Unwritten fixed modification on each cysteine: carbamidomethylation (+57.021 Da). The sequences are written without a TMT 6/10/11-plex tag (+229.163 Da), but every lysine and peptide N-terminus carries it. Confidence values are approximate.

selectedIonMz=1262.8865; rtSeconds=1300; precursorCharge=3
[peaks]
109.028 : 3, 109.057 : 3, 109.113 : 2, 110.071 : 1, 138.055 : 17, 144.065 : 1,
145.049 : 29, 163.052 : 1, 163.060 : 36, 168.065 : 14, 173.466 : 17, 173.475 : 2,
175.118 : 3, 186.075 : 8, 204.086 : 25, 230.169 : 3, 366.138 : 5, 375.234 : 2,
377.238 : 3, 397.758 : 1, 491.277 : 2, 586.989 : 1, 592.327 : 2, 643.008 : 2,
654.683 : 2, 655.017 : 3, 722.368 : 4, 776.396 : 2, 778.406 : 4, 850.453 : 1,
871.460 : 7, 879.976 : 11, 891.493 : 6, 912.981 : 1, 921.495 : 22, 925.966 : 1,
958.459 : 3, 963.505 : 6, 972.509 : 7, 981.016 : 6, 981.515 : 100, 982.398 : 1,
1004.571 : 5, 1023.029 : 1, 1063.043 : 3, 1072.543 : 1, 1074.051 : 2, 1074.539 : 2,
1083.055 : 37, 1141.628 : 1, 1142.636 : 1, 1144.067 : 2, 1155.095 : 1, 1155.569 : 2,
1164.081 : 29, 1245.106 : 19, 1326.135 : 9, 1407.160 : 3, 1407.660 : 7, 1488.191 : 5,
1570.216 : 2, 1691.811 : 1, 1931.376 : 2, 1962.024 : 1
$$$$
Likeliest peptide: FNTWLLHN(HexNAc2Hex10)ETVR via the M+1 peak (90%)
Mods: an N-glycan of composition HexNAc2Hex10 on N8 | Formula: C154[13C]4H250N23[15N]O81 | Monoisotopic mass: 3784.6286 Da | Source protein: Uncharacterized protein (CTHT_0003710, G0RZP6) | Position in protein: 153-164 | Species: Chaetomium thermophilum | Observed mass: 3785.638 Da (M+1 peak)
Peak labels: 110.071 imm. H; 138.055 HexNAc fragment; 144.065 HexNAc fragment; 168.065 HexNAc-2H2O; 175.118 y1; 186.075 HexNAc-H2O; 204.086 HexNAc; 230.169 intact tag; 366.138 HexHexNAc; 375.234 y3; 377.238 b1; 491.277 b2; 586.989 Y0³⁺; 592.327 b3; 654.683 Y1³⁺; 655.017 Y1³⁺ iso1; 722.368 Y2³⁺; 776.396 Y3³⁺; 778.406 b4; 850.453 y7-H2O; 879.976 Y0²⁺; 891.493 b5; 981.515 Y1²⁺; 1004.571 b6; 1083.055 Y2²⁺; 1141.628 b7; 1142.636 b7 iso1; 1164.081 Y3²⁺; 1245.106 Y4²⁺; 1326.135 Y5²⁺; 1962.024 Y1

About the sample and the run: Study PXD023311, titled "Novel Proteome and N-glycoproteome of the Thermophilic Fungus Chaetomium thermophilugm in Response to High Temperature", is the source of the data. The sample material stems from Thermochaetoides thermophila. Experimental condition: strain: CGMCC 3.17990; material: mycelium; medium: CCM medium; time: 3 days growth; temperature: 30, 50 and 55 °C mixed in one TMT set; fraction: 16. Proteins were proteolysed with trypsin. Recorded with HCD fragmentation (instrument: Q Exactive Plus).